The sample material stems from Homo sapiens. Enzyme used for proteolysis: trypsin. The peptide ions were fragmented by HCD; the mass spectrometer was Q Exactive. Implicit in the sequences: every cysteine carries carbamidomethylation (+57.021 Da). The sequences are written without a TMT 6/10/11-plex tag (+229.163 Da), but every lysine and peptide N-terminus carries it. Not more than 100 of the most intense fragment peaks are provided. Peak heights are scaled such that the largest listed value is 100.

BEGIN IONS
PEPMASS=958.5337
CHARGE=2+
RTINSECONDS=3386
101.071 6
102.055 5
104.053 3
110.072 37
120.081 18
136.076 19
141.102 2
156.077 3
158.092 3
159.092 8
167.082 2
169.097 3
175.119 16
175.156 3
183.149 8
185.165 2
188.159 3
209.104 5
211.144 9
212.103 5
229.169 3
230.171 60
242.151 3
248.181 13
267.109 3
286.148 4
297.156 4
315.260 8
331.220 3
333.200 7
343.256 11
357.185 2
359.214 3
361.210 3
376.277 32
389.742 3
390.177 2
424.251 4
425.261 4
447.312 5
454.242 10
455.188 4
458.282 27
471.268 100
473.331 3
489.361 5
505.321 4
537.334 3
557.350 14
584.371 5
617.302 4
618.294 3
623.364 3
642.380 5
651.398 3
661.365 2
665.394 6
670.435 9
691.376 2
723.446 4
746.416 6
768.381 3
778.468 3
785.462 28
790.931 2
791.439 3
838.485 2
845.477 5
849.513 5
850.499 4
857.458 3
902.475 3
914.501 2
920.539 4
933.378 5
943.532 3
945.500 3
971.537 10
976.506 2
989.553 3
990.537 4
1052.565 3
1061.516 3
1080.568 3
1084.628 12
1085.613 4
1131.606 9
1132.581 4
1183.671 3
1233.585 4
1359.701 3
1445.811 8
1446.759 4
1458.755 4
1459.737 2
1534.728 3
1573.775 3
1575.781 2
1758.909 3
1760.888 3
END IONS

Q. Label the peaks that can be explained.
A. 101.07 [Imm-Q], 120.08 [Imm-F], 141.10 [PA-CO internal], 158.09 [y1-NH3], 159.09 [Imm-W], 169.10 [PA internal], 175.12 [y1], 230.17 [tag ion], 286.15 [y2-NH3], 297.16 [PAQ internal], 315.26 [a1], 343.26 [b1], 357.19 [y3-NH3], 454.24 [y4-NH3], 458.28 [b2], 471.27 [y4], 557.35 [b3], 670.44 [b4], 785.46 [b5], 945.50 [y8], 971.54 [b6], 1084.63 [b7], 1131.61 [y9], 1183.67 [b8], 1359.70 [y11], 1445.81 [b10], 1458.76 [y12], 1573.78 [y13]

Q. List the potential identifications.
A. IDVIDWLVFDPAQR
Certainty: 90%
Alternatives: none close

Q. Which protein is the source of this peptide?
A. Nuclear pore complex protein Nup107 (NUP107, P57740), residues 672 to 685.